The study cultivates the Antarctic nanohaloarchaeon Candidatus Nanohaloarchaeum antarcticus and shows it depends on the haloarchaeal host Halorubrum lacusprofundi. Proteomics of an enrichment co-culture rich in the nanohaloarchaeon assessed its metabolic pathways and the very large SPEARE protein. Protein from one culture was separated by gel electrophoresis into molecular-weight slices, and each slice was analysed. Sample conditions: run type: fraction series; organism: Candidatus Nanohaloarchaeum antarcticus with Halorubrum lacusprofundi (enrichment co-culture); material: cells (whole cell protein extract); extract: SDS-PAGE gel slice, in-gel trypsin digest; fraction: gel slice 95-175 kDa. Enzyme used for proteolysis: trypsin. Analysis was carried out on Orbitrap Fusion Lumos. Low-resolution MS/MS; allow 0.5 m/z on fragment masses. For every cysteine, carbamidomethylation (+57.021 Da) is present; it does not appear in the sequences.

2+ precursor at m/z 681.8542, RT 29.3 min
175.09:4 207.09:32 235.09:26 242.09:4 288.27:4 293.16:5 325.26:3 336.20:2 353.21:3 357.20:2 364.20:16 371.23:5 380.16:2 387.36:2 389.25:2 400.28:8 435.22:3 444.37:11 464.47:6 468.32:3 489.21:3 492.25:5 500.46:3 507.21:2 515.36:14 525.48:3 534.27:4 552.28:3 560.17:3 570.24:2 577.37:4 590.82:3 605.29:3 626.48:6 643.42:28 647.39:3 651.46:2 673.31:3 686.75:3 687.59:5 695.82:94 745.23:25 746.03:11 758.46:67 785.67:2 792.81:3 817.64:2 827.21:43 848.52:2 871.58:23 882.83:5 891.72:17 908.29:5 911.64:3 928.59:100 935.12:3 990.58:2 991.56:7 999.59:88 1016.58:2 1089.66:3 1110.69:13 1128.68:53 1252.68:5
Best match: AYEAGLDQAGVIR (99%)
Theoretical neutral mass: 1361.6939 Da
Matched intensity: 62%
Backbone bonds with an ion: 11 of 12
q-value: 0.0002
Residues whose order the peaks leave open: A1-Y2
Assignments:
m/z 175.09: y1+
m/z 207.09: a2+
m/z 235.09: b2+
m/z 288.27: y2+
m/z 336.20: a3+
m/z 364.20: b3+
m/z 387.36: y3+
m/z 435.22: b4+
m/z 444.37: y4+
m/z 492.25: b5+
m/z 500.46: y10++
m/z 515.36: y5+
m/z 577.37: a6+
m/z 605.29: b6+
m/z 626.48: y6-NH3+
m/z 643.42: y6+
m/z 758.46: y7+
m/z 848.52: b8+
m/z 871.58: y8+
m/z 928.59: y9+
m/z 999.59: y10+
m/z 1110.69: y11-H2O+
m/z 1128.68: y11+